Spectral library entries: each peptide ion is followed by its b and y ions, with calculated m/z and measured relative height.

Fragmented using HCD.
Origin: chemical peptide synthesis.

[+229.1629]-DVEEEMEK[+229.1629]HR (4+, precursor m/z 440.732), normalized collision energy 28
(156.593, 5) = y2++
(175.119, 31) = y1
(310.511, 3) = y5+++
(312.178, 8) = y2
(335.222, 27) = y3++
(345.197, 98) = b1
(399.743, 38) = y4++
(444.266, 100) = b2
(465.263, 80) = y5++
(529.269, 2) = b9+++
(529.784, 64) = y6++
(573.308, 64) = b3
(594.306, 58) = y7++
(658.827, 6) = y8++
(702.351, 27) = b4
(831.393, 9) = b5

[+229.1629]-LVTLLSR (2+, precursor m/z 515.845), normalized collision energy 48
(175.119, 100) = y1
(262.151, 17) = y2
(343.254, 58) = b1
(375.235, 7) = y3
(442.323, 41) = b2
(488.319, 6) = y4
(543.370, 62) = b3
(589.367, 7) = y5
(656.454, 19) = b4
(688.435, 9) = y6
(769.539, 2) = b5

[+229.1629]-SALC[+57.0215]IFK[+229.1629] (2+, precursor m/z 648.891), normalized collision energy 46
(317.202, 75) = b1
(376.276, 43) = y1
(388.239, 100) = b2
(501.323, 63) = b3
(523.344, 45) = y2
(636.428, 15) = y3
(661.354, 77) = b4
(774.438, 13) = b5
(796.459, 11) = y4
(909.543, 4) = y5
(921.507, 3) = b6
(980.580, 3) = y6

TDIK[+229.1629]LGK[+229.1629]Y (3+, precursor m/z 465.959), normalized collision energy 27
(182.081, 4) = y1
(217.082, 20) = b2
(330.166, 5) = b3
(344.216, 28) = b4++
(355.226, 2) = y4++
(400.758, 3) = b5++
(429.268, 1) = b6++
(533.855, 70) = y5++
(539.339, 24) = y2
(590.397, 30) = y6++
(596.361, 100) = y3
(607.897, 8) = b7++
(647.910, 9) = y7++
(687.424, 27) = b4
(709.445, 38) = y4

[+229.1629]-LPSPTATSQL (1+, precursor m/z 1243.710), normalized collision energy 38
(260.160, 4) = y2
(343.254, 100) = b1
(347.193, 2) = y3
(440.307, 13) = b2
(448.240, 3) = y4
(527.339, 30) = b3
(717.378, 10) = y7
(725.440, 13) = b5
(796.477, 10) = b6
(804.410, 1) = y8
(897.524, 6) = b7
(901.463, 6) = y9
(984.556, 2) = b8
(1112.615, 1) = b9

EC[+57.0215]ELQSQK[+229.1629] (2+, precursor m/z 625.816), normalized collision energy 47
(290.081, 66) = b2
(376.276, 97) = y1
(419.123, 15) = b3
(504.334, 45) = y2
(591.366, 100) = y3
(719.425, 26) = y4

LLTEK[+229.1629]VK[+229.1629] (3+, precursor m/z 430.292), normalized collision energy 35
(227.175, 9) = b2
(376.276, 26) = y1
(416.805, 25) = y3++
(475.344, 13) = y2
(481.326, 23) = y4++
(531.850, 100) = y5++
(588.392, 18) = y6++

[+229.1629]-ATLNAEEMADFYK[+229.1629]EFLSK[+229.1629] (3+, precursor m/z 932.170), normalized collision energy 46
(301.207, 97) = b1
(376.276, 43) = y1
(402.255, 100) = b2
(463.308, 45) = y2
(515.339, 44) = b3
(576.392, 21) = y3
(605.384, 3) = y6++
(629.382, 75) = b4
(686.916, 2) = y7++
(700.419, 33) = b5
(723.460, 18) = y4
(760.450, 2) = y8++
(829.462, 32) = b6
(852.503, 12) = y5
(853.482, 6) = y10++
(958.504, 29) = b7
(1089.545, 6) = b8
(1160.582, 3) = b9
(1275.609, 8) = b10